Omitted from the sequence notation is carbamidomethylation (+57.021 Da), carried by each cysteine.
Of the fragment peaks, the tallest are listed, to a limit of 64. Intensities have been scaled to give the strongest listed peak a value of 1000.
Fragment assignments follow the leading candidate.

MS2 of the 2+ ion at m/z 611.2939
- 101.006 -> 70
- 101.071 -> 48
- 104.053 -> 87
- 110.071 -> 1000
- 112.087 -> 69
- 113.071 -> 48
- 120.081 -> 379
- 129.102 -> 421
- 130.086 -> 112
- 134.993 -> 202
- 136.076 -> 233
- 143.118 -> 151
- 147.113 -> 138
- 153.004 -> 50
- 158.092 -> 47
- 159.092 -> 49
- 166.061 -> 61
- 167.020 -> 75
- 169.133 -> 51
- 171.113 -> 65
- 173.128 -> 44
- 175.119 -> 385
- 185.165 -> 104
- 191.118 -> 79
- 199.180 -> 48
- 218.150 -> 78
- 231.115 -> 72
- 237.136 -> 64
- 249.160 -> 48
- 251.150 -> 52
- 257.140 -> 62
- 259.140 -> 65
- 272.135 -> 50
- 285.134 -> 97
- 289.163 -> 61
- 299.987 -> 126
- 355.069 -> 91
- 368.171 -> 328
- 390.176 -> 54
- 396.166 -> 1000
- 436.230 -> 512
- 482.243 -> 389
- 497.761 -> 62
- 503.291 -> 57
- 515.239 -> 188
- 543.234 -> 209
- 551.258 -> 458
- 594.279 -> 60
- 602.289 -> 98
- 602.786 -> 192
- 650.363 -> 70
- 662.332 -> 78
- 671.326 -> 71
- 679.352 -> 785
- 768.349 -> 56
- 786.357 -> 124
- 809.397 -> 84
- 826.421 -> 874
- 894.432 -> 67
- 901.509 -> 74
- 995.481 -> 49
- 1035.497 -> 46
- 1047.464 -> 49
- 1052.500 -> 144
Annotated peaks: 175.119: y(1) | 289.163: y(2) | 436.230: y(3) | 551.258: y(4) | 679.352: y(5) | 826.421: y(6) | 482.243: y(7)^2+ | 396.166: b(3) | 543.234: b(4) | 671.326: b(5) | 786.357: b(6) | 1047.464: b(8) | 158.092: y(1)-NH3 | 272.135: y(2)-NH3 | 809.397: y(6)-NH3 | 768.349: b(6)-H2O | 231.115: a(2) | 368.171: a(3) | 515.239: a(4) | 602.289: precursor-H2O^2+ | 602.786: precursor-NH3^2+ | 257.140: int FH-CO | 285.134: int FH | 101.071: immonium Q | 110.071: immonium H | 112.087: immonium R-NH3 | 120.081: immonium F
Candidate sequences:
  (-17.03)-QFHFKDFNR (99%)
Elemental formula: C58H76N16O14 | Precursor mass error: +0.5 ppm | Matched intensity: 70% | Bond coverage: 7 of 8

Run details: The biological material was derived from Homo sapiens. Deep proteome mapping of normal healthy human ureter tissue. Whole-tissue protein extract was prefractionated by OFFGel isoelectric focusing into 12 fractions, each digested and analysed separately, and the resulting proteome was compared qualitatively with urine, urinary exosome, kidney, bladder and prostate databases. Recorded for this sample: run type: fraction series; material: ureter tissue; clinical group: healthy; extract: whole tissue protein extract, OFFGel isoelectric focusing prefractionation, tryptic digest; method: Q Exactive, 120 min reversed-phase gradient, DDA; fraction: OFFGel fraction 7. Digest: trypsin. MS2 fragmentation method: HCD.